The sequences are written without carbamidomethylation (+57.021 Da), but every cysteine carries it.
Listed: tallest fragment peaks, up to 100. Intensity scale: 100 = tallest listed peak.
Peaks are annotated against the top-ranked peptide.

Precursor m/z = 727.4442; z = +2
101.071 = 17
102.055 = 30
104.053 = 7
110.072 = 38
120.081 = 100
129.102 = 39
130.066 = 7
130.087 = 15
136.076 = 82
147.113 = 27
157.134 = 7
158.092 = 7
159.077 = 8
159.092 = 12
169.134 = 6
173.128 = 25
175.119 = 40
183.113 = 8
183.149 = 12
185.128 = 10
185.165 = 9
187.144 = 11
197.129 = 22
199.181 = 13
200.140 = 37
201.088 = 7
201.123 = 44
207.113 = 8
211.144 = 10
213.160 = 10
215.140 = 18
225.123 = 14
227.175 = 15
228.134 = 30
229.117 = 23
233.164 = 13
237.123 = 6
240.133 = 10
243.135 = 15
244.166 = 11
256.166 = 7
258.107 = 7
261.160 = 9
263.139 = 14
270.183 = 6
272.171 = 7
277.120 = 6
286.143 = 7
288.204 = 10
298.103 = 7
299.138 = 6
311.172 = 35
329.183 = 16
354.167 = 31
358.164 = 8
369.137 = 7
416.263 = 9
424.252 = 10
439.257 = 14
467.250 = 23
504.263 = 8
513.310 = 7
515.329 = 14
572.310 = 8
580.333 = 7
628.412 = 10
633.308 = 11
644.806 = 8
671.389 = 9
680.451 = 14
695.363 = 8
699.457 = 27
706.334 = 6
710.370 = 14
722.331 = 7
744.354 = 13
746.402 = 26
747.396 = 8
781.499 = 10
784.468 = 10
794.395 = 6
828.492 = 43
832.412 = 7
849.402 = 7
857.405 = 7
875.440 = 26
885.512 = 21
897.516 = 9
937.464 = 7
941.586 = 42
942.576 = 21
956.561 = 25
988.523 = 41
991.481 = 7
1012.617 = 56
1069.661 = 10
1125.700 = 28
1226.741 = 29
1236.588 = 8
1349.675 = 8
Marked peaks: y1 +R 175.12, y2 +L 288.20, y3 +Q 416.26, y4 +V 515.33, y5 +L 628.41, y6 +A 699.46, y7 +E 828.49, y8 +L 941.59, y9 +A 1012.62, y10 +L 1125.70, y11 +T 1226.74, b2 +NL 228.13, b3 +T 329.18, b5 +LA 513.31, y1-NH3 158.09, b3-H2O 311.17, b4-H2O 424.25, a2 200.14, Q immonium 101.07, E immonium 102.06
Suggested sequence: NLTLALEALVQLR, 0.99
Backbone bonds with an ion: 11 of 12; Source protein: Alpha-1,3/1,6-mannosyltransferase ALG2 (ALG2, Q9H553); Position in protein: 239-251; Observed mass: 1452.874 Da; Residues the ladder does not order: N1-L2

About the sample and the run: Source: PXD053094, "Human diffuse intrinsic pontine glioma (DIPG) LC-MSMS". The sample material stems from Homo sapiens. Conditions of this sample: material: anti-Flag immunoprecipitate from whole-cell lysate; extract: Flag affinity pull-down, SDS-PAGE gel bands. The protein sample was treated with trypsin for digestion. Instrument: Q Exactive HF, HCD.